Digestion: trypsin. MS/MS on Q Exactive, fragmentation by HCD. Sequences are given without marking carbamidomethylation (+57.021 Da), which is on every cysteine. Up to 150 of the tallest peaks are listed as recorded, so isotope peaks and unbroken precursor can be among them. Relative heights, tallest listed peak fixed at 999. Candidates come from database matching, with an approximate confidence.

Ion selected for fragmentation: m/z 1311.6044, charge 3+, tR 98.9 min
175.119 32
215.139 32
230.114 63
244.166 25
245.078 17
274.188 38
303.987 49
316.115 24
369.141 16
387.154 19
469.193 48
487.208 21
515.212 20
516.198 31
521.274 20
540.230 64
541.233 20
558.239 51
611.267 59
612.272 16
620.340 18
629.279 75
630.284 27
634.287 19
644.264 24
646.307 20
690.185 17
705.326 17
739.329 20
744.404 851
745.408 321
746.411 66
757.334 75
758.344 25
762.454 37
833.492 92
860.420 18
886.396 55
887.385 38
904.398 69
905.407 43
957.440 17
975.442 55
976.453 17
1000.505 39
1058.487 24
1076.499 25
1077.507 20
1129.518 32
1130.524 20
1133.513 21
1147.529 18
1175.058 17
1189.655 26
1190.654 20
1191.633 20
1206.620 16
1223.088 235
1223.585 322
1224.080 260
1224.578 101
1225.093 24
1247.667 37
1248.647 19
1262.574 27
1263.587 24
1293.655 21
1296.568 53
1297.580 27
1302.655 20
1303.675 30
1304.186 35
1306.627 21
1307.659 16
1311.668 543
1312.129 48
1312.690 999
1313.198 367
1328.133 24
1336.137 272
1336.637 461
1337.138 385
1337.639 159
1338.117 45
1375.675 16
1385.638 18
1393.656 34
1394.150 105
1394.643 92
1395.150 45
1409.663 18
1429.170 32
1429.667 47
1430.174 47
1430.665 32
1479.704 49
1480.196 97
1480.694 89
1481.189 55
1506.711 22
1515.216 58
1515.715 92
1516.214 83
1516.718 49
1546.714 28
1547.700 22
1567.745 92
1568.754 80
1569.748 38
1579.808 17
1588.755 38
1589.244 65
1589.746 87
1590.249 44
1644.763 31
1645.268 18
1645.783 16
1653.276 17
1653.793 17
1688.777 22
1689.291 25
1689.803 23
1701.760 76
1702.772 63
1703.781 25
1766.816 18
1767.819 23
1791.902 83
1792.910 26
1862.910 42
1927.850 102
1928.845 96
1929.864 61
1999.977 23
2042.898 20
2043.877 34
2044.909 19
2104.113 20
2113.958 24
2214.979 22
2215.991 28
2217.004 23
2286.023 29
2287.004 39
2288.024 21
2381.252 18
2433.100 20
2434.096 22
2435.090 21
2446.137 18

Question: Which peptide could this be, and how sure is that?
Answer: EIEDAAQFATADPEPPLEELGYHIYCNDPPFEVR
Probability correct: 99%

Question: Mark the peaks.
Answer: y6 at 744.404; y22(2+)+i at 1336.637; y22(2+)+2i at 1337.138; y20(2+)+i at 1223.585; y6+i at 745.408; y22(2+) at 1336.137; y20(2+)+2i at 1224.080; y20(2+) at 1223.088; y22(2+)+3i at 1337.639; y23(2+)+i at 1394.150; y20(2+)+3i at 1224.578; y25(2+)+i at 1480.196; y23(2+)+2i at 1394.643; y26(2+)+i at 1515.715; y25(2+)+2i at 1480.694; y27(2+)+2i at 1589.746; y26(2+)+2i at 1516.214; b7 at 757.334; b6 at 629.279; b8 at 904.398; y6+2i at 746.411; y27(2+)+i at 1589.244; b5-H2O at 540.230; b6-H2O at 611.267; y26(2+) at 1515.216; b9 at 975.442; y25(2+)+3i at 1481.189; b8-H2O at 886.396; y10 at 1296.568; b5 at 558.239; y26(2+)+3i at 1516.718; y25(2+) at 1479.704; b4-H2O at 469.193; y24(2+)+i at 1429.667; y24(2+)+2i at 1430.174; y23(2+)+3i at 1395.150; y27(2+)+3i at 1590.249; b8+i at 905.407; y2 at 274.188; b8-NH3 at 887.385; y27(2+) at 1588.755; y23(2+) at 1393.656; a2 at 215.139; y1 at 175.119; y24(2+)+3i at 1430.665; b11-H2O at 1129.518; y24(2+) at 1429.170; y12 at 1546.714; b6+i at 630.284; b12 at 1262.574; y10+i at 1297.580; b7+i at 758.344; b10 at 1076.499; int. EDA at 316.115; b10-H2O at 1058.487; b12+i at 1263.587; y14+i at 1767.819; y26-NH3(2+) at 1506.711; y9 at 1133.513; b4 at 487.208; b5-H2O+i at 541.233; b7-H2O at 739.329; b11-H2O+i at 1130.524; b10+i at 1077.507; int. EDAA at 387.154; y11 at 1409.663; b11 at 1147.529; y14 at 1766.816; b9+i at 976.453; b9-H2O at 957.440; y11(2+) at 705.326; int. ED at 245.078; b6-H2O+i at 612.272